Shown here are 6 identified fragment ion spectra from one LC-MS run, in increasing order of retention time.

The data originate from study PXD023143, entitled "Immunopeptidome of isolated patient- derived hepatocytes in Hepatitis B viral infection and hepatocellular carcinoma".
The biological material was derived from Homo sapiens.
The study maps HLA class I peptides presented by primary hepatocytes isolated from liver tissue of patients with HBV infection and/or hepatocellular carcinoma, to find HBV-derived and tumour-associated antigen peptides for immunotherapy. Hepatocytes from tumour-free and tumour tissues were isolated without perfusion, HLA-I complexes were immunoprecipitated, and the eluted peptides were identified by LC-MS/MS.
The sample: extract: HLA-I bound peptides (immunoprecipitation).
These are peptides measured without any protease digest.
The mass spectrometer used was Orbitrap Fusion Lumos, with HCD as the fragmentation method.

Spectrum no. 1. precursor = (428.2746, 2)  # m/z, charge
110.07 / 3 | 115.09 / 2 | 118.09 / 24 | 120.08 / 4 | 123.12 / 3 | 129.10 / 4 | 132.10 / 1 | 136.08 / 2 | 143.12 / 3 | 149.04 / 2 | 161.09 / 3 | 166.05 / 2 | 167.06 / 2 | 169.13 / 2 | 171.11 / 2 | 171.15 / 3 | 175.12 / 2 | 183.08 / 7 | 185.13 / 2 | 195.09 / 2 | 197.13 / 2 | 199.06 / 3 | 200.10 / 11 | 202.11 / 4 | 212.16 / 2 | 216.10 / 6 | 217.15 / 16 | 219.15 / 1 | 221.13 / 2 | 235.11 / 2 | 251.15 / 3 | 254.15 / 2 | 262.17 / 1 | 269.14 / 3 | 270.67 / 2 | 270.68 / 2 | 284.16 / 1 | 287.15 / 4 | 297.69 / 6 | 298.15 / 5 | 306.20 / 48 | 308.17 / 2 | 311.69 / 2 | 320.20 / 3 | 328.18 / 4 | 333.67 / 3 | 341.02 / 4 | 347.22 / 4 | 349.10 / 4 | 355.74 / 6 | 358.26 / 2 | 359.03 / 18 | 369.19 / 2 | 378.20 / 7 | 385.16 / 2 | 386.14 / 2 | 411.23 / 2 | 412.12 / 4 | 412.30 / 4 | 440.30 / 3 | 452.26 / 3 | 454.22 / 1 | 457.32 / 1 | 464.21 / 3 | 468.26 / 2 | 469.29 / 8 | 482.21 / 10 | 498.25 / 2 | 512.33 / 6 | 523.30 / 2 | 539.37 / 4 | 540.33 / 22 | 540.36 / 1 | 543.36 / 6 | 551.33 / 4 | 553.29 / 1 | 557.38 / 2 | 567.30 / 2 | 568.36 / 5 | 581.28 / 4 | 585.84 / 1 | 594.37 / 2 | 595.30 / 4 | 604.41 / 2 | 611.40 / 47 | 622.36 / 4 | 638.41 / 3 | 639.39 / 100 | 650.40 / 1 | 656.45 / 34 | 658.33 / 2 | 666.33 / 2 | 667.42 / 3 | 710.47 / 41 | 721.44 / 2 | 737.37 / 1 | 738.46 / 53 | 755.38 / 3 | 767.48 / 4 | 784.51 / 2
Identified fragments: 118.09 (y1), 217.15 (y2), 543.36 (y5), 656.45 (y6), 784.51 (y7), 200.10 (b2), 469.29 (b4), 540.33 (b5), 270.67 (b5^2+), 639.39 (b6), 320.20 (b6^2+), 738.46 (b7), 767.48 (y7-NH3), 183.08 (b2-NH3), 452.26 (b4-NH3), 523.30 (b5-NH3), 622.36 (b6-NH3), 311.69 (b6-NH3^2+), 721.44 (b7-NH3), 512.33 (a5), 611.40 (a6), 710.47 (a7), 143.12 (internal-AV-CO), 171.11 (internal-AV), 440.30 (internal-LRAV)
Suggested sequence: AQLRAVVV
Est. probability: 99%
Runners-up: none close
Formula: C38H70N12O10; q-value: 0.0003

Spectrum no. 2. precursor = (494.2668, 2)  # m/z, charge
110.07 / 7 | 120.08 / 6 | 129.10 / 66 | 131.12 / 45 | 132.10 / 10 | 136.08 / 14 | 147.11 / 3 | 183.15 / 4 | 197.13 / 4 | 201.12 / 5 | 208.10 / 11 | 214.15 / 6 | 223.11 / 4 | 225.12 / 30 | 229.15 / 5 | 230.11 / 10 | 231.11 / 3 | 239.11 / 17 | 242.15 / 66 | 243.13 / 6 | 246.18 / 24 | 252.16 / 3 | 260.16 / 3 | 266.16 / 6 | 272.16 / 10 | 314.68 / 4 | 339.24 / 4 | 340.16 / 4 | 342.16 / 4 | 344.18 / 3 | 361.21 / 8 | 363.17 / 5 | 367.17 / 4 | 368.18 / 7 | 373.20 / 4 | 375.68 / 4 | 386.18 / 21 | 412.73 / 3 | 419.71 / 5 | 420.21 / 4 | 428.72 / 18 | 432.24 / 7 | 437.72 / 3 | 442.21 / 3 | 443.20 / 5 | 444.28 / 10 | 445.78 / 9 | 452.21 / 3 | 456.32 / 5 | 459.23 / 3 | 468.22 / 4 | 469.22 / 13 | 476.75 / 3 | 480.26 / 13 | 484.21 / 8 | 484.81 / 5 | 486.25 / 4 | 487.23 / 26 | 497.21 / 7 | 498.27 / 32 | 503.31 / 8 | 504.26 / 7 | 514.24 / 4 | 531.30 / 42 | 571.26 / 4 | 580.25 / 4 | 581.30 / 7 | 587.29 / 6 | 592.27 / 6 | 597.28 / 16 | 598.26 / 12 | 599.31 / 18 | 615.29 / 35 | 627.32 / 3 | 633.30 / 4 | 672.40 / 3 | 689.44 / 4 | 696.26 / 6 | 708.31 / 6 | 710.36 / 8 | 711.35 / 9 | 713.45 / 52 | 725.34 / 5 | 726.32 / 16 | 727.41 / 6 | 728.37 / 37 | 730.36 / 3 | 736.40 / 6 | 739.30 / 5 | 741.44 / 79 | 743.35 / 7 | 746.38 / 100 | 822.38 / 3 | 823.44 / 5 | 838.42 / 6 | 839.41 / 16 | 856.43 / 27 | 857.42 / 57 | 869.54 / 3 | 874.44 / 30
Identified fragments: 132.10 (y1), 260.16 (y2), 361.21 (y3), 498.27 (y4), 599.31 (y5), 746.38 (y6), 874.44 (y7), 437.72 (y7^2+), 242.15 (b2), 627.32 (b5), 728.37 (b6), 856.43 (b7), 428.72 (b7^2+), 243.13 (y2-NH3), 344.18 (y3-NH3), 480.26 (y4-H2O), 581.30 (y5-H2O), 857.42 (y7-NH3), 225.12 (b2-NH3), 710.36 (b6-H2O), 711.35 (b6-NH3), 838.42 (b7-H2O), 839.41 (b7-NH3), 419.71 (b7-H2O^2+), 420.21 (b7-NH3^2+), 214.15 (a2), 230.11 (internal-TQ), 239.11 (internal-TH), 340.16 (internal-THT), 367.17 (internal-HTQ), 386.18 (internal-FTH), 468.22 (internal-THTQ), 487.23 (internal-FTHT), 514.24 (internal-QFTH), 110.07 (immonium H), 120.08 (immonium F)
Suggested sequence: IQFTHTQI
Est. probability: 99%
Runners-up: none close
Formula: C45H70N12O13; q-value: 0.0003

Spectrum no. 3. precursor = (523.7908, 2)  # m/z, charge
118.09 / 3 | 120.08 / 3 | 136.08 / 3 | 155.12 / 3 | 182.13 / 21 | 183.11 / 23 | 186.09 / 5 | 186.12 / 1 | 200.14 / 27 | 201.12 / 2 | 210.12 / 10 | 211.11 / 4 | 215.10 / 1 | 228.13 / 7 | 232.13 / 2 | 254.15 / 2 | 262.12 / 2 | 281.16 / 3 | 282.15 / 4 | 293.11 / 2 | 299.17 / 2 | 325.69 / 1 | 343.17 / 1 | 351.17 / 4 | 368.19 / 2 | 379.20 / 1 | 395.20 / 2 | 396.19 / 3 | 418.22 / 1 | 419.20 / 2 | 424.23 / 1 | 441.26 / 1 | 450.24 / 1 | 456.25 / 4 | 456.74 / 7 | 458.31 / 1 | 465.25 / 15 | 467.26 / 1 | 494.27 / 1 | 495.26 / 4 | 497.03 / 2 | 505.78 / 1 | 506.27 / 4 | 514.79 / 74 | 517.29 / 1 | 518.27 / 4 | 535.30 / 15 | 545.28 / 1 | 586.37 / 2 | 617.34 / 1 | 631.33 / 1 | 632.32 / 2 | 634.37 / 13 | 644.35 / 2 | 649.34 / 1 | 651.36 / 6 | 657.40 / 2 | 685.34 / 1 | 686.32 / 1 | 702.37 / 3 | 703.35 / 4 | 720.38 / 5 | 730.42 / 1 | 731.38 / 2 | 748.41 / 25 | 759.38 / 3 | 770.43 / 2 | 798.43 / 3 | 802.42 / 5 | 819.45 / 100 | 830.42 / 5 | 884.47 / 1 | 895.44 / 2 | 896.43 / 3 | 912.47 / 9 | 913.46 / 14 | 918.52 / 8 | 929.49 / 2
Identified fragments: 118.09 (y1), 232.13 (y2), 379.20 (y3), 535.30 (y4), 634.37 (y5), 748.41 (y6), 819.45 (y7), 918.52 (y8), 228.13 (b2), 299.17 (b3), 929.49 (b8), 465.25 (b8^2+), 215.10 (y2-NH3), 517.29 (y4-H2O), 518.27 (y4-NH3), 617.34 (y5-NH3), 731.38 (y6-NH3), 802.42 (y7-NH3), 210.12 (b2-H2O), 211.11 (b2-NH3), 281.16 (b3-H2O), 282.15 (b3-NH3), 395.20 (b4-H2O), 396.19 (b4-NH3), 494.27 (b5-H2O), 495.26 (b5-NH3), 651.36 (b6-NH3), 325.69 (b6-H2O^2+), 798.43 (b7-NH3), 912.47 (b8-NH3), 456.25 (b8-H2O^2+), 456.74 (b8-NH3^2+), 200.14 (a2), 514.79 (precursor-H2O^2+), 186.09 (internal-AN), 262.12 (internal-FN), 418.22 (internal-RFN), 441.26 (internal-ANVR), 120.08 (immonium F)
Suggested sequence: QVANVRFNV
Est. probability: 99%
Runners-up: none close
Formula: C46H75N15O13; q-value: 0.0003

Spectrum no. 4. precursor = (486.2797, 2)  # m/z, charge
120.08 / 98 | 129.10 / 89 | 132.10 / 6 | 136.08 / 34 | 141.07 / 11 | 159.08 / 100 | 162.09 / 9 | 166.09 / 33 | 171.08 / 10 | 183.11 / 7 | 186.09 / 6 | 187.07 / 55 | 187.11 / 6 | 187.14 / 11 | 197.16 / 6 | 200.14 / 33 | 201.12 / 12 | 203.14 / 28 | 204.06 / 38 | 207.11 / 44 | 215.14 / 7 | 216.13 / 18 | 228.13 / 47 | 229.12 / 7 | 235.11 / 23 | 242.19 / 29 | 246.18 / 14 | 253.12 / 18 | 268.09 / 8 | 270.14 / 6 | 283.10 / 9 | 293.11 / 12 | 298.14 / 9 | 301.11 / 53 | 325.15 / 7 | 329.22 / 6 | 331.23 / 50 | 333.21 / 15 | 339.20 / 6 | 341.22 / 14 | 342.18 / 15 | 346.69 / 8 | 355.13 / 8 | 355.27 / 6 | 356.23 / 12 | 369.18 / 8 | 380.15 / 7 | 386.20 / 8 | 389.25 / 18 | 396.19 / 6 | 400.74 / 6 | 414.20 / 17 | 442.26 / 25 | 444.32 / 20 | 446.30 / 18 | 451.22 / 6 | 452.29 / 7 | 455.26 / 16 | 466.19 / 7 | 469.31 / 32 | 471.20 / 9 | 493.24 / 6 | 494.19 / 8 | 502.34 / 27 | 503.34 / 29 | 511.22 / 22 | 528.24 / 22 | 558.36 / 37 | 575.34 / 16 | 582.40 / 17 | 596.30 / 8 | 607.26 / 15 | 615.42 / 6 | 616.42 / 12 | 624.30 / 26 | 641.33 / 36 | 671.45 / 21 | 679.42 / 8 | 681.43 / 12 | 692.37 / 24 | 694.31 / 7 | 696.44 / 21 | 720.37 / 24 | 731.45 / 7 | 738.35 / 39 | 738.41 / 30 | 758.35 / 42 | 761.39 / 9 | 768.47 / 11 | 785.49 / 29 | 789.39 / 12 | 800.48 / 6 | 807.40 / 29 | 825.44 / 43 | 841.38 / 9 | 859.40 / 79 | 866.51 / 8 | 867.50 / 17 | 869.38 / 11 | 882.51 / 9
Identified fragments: 203.14 (y2), 331.23 (y3), 444.32 (y4), 558.36 (y5), 671.45 (y6), 785.49 (y7), 187.07 (b2), 301.11 (b3), 414.20 (b4), 528.24 (b5), 641.33 (b6), 882.51 (b8), 768.47 (y7-NH3), 283.10 (b3-H2O), 396.19 (b4-H2O), 511.22 (b5-NH3), 624.30 (b6-NH3), 159.08 (a2), 386.20 (a4), 341.22 (internal-LNI), 342.18 (internal-NLN), 355.27 (internal-IKI), 356.23 (internal-NIK), 455.26 (internal-NLNI), 469.31 (internal-LNIK)
Suggested sequence: DANLNIKIA
Est. probability: 99%
Runners-up: none close
Formula: C42H74N12O14; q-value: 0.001

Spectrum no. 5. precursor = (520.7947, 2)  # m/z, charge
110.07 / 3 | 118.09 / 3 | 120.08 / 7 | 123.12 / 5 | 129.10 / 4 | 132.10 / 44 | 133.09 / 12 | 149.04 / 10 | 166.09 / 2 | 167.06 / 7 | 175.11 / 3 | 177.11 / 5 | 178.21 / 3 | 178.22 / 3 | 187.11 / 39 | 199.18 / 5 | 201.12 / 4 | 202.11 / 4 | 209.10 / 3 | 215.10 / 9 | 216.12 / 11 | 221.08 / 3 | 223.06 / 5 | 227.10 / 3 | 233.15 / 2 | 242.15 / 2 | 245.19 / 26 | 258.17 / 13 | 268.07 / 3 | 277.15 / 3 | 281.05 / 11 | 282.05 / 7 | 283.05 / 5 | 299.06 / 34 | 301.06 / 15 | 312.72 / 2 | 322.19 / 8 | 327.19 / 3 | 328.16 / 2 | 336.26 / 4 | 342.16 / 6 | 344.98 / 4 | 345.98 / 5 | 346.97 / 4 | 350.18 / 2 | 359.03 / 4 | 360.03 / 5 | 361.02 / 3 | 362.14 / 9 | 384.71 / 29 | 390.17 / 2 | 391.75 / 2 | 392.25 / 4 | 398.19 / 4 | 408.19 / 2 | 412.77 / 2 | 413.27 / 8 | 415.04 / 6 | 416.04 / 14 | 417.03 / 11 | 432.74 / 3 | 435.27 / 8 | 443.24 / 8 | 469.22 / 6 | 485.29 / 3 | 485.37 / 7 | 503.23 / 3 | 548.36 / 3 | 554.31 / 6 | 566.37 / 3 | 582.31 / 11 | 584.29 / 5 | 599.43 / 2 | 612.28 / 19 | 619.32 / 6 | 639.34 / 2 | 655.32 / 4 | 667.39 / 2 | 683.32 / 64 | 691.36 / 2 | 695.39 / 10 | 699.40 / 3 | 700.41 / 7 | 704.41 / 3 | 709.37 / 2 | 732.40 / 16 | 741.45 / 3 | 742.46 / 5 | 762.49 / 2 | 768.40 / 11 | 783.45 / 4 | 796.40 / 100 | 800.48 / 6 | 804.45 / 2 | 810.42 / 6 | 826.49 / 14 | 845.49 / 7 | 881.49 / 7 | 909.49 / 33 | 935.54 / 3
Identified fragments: 132.10 (y1), 245.19 (y2), 566.37 (y5), 826.49 (y7), 215.10 (b2), 362.14 (b3), 612.28 (b5), 683.32 (b6), 342.16 (b6^2+), 796.40 (b7), 909.49 (b8), 762.49 (y7-CH4SO), 619.32 (b6-CH4SO), 732.40 (b7-CH4SO), 845.49 (b8-CH4SO), 187.11 (a2), 584.29 (a5), 655.32 (a6), 768.40 (a7), 881.49 (a8), 209.10 (internal-HA), 322.19 (internal-LHA), 398.19 (internal-M[Oxidation]LH), 435.27 (internal-LHAL), 469.22 (internal-M[Oxidation]LHA), 110.07 (immonium H)
Suggested sequence: DVM[Oxidation]LHALLI
Est. probability: 99%
Runners-up: none close
Formula: C47H81N11O13S; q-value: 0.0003

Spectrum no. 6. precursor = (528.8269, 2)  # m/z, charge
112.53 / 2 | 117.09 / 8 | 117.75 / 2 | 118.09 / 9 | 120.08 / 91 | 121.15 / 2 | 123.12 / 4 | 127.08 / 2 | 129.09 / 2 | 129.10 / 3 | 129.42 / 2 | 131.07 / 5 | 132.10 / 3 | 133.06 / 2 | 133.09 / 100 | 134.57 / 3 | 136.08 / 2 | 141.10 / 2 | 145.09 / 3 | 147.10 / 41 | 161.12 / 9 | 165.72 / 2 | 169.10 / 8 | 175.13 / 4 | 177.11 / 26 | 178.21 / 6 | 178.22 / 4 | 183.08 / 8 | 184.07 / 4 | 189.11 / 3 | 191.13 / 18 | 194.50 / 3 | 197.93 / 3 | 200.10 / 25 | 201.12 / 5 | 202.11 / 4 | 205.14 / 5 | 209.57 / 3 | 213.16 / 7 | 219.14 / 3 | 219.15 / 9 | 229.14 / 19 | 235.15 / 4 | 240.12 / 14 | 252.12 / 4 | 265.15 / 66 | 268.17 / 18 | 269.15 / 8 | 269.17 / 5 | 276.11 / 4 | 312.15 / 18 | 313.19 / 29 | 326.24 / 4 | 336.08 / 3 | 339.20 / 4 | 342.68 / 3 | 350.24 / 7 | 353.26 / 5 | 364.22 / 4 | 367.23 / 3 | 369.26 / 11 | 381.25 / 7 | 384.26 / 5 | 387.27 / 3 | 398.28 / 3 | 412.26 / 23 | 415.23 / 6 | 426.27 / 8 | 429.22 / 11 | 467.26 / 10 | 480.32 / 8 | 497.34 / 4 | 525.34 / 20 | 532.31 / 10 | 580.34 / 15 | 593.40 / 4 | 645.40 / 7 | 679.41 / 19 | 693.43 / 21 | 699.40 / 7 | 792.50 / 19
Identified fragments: 118.09 (y1), 265.15 (y2), 364.22 (y3), 532.31 (y5), 645.40 (y6), 200.10 (b2), 313.19 (b3), 412.26 (b4), 525.34 (b5), 693.43 (b7), 792.50 (b8), 183.08 (b2-NH3), 384.26 (a4), 497.34 (a5), 268.17 (internal-PAV), 326.24 (internal-IVL), 381.25 (internal-VLPA), 415.23 (internal-PAVF), 120.08 (immonium F)
Suggested sequence: AQIVLPAVFV
Est. probability: 99%
Runners-up: none close
Formula: C52H85N11O12; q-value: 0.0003